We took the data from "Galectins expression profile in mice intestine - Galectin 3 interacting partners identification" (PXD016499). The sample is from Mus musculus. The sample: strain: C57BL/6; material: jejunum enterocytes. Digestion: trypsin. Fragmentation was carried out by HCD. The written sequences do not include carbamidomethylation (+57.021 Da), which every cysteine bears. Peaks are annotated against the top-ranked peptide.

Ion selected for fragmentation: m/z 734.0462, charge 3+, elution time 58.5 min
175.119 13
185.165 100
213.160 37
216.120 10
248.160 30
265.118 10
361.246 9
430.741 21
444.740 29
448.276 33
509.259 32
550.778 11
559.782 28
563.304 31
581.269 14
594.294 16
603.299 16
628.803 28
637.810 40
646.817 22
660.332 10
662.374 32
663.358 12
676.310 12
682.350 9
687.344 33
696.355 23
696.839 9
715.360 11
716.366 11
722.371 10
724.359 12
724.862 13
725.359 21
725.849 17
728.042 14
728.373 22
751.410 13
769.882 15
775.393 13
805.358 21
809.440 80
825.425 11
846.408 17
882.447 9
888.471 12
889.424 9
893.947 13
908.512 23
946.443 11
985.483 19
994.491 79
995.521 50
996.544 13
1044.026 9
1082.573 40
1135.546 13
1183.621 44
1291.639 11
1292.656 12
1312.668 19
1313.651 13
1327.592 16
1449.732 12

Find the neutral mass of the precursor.
The calculation (m/z − 1.00728) × 3 returns 2199.117 Da.

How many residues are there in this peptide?
It has 20 residues.

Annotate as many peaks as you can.
248.16 [y2]; 361.25 [y3]; 448.28 [y4]; 563.30 [y5]; 662.37 [y6]; 809.44 [y7]; 908.51 [y8]; 1082.57 [y10]; 1183.62 [y11]; 1312.67 [y12]; 1449.73 [y13]; 725.36 [y13(2+)]; 825.43 [y15(2+)]; 893.95 [y16(2+)]; 994.49 [y18(2+)]; 1044.03 [y19(2+)]; 213.16 [b2]; 751.41 [b7]; 888.47 [b8]; 444.74 [b8(2+)]; 509.26 [b9(2+)]; 559.78 [b10(2+)]; 603.30 [b11(2+)]; 646.82 [b12(2+)]; 696.36 [b13(2+)]; 769.88 [b14(2+)]; 716.37 [y13-18(2+)]; 985.48 [y18-18(2+)]; 550.78 [b10-18(2+)]; 594.29 [b11-18(2+)]; 637.81 [b12-18(2+)]; 687.34 [b13-18(2+)]; 185.17 [a2]; 728.04 [precursor-18(3+)]; 728.37 [precursor-17(3+)]

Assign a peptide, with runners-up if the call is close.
{"LVSNHSLHETSSVFVDSLTK": "99%"}